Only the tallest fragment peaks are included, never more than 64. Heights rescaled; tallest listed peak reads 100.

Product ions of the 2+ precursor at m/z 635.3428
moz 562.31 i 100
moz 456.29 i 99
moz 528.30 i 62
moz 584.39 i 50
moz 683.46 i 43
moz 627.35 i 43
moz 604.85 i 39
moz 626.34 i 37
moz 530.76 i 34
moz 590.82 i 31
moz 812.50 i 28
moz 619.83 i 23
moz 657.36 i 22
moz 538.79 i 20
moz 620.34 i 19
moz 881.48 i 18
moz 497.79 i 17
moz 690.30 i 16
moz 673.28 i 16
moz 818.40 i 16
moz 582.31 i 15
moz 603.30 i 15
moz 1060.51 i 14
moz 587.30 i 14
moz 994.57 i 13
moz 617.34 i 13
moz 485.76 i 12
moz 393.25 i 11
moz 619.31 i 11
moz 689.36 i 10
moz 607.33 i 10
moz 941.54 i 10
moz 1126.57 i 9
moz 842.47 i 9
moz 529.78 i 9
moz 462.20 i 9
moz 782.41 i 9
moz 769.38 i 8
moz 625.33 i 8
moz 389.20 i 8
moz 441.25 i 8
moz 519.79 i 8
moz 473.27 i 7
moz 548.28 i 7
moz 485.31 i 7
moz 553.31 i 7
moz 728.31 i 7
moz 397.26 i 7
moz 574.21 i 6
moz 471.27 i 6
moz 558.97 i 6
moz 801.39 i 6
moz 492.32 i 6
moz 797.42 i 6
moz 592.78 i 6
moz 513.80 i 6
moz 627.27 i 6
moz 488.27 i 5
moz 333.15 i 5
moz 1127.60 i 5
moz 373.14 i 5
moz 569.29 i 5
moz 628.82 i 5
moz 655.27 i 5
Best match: SGTKVTAHVLEGA
P(correct): 99%
Modifications: none | Calculated mass: 1268.6725 Da | Precursor mass error: -1.1 ppm | Observed mass: 1268.671 Da
Explained peaks: y4 (389.20); b9++ (441.25); b5 (473.27); y5 (488.27); b10++ (497.79); b11-H2O++ (553.31); b11++ (562.31); b12-NH3++ (582.31); b12++ (590.82); y6 (625.33); precursor-H2O++ (626.34); b7-H2O (627.35); b8 (782.41); y8 (797.42); b9 (881.48); b10 (994.57)

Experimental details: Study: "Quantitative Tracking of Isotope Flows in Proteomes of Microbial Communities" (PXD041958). The study develops a proteomic stable isotope probing method that identifies and quantifies 15N incorporation into thousands of proteins from microbial community samples. It was validated with acid mine drainage biofilm standards of known 15N enrichment and then used to follow 15N flow from established into regrowing biofilms over time. These runs are repeat injections of one dynamic SIP sample at the first time point. Experimental condition: organism: acid mine drainage microbial community; material: biofilm; time: time point 0; setting: laboratory bioreactor, 40 °C, aerobic. Proteins were cut into peptides with trypsin. Precursors were fragmented using CID; instrument: LTQ Orbitrap Velos.